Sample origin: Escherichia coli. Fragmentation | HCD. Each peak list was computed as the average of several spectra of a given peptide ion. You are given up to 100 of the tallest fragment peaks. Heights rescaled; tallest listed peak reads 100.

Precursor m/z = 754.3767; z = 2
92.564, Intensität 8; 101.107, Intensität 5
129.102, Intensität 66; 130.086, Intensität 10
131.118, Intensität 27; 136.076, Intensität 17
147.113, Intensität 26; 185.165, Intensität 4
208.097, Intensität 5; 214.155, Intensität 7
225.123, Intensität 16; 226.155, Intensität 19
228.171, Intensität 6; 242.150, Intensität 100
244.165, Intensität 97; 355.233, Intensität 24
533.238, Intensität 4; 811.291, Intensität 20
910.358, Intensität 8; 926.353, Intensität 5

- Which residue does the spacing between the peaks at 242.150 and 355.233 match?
  Spacing 113.083 -> leucine or isoleucine (L/I), residue mass 113.084.

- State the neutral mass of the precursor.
  1506.739 Da, obtained as 2 × (m/z − 1.00728).

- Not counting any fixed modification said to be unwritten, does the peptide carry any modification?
  No, nothing to report.

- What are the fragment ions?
  101.107 imm K, 129.102 y1-H2O, 130.086 y1-NH3, 136.076 imm Y, 147.113 y1, 214.155 a2, 225.123 b2-NH3, 226.155 y2-H2O, 228.171 int. VK, 242.150 b2, 244.165 y2, 355.233 b3, 533.238 y5, 926.353 y8

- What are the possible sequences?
  1) LQIVKYDDACDPK	0.99

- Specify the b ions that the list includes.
  b2 and b3.

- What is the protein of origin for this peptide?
  Leu/Ile/Val-binding protein (livJ, P0AD96), residues 67 to 79.